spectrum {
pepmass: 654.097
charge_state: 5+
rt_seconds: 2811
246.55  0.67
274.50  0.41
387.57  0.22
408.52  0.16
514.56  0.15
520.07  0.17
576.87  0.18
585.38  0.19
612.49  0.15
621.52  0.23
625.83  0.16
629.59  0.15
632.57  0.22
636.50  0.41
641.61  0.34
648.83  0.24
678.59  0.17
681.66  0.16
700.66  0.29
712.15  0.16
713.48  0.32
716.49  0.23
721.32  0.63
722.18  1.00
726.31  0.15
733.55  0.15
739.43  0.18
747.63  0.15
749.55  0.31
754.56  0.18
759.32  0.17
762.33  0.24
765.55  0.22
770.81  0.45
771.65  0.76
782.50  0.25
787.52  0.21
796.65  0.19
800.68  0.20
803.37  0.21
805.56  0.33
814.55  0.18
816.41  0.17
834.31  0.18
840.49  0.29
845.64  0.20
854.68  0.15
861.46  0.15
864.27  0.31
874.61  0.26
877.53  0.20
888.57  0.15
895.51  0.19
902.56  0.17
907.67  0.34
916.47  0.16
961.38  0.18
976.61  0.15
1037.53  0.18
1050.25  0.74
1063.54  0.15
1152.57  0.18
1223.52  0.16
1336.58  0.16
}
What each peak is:
* 246.55 = a2
* 274.50 = b2
* 387.57 = b3
* 408.52 = y3
* 621.52 = y5
* 641.61 = y10^2
* 700.66 = y18^3
* 733.55 = b6
* 749.55 = y6
* 805.56 = b15-H2O^2
* 814.55 = b15^2
* 840.49 = b22^3
* 861.46 = b7
* 864.27 = y14^2 or b16^2
* 877.53 = y7
* 907.67 = y24^3
* 1037.53 = y8
* 1050.25 = y18^2
* 1152.57 = y9
Possible identities:
- C[Carbamidomethyl]ILC[Carbamidomethyl]GEQLGHPGSMSVVC[Carbamidomethyl]EDC[Carbamidomethyl]KKNVC[Carbamidomethyl]TK (99%)
Molecular formula: C131H220N40O45S6
Calculated monoisotopic mass: 3265.4481 Da
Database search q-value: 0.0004
Protein: Rabphilin-3A (RPH3A, A0A6J0UEG4)
Residues: 95-122
Protein's organism: Pogona vitticeps
Neutral mass: 3265.449 Da

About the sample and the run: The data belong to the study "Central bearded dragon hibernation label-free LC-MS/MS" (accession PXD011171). Taxon: Pogona vitticeps. Proteins were subjected to digestion with trypsin. The instrument used was Orbitrap Fusion Lumos. MS2 resolution: low (0.5 m/z tolerance).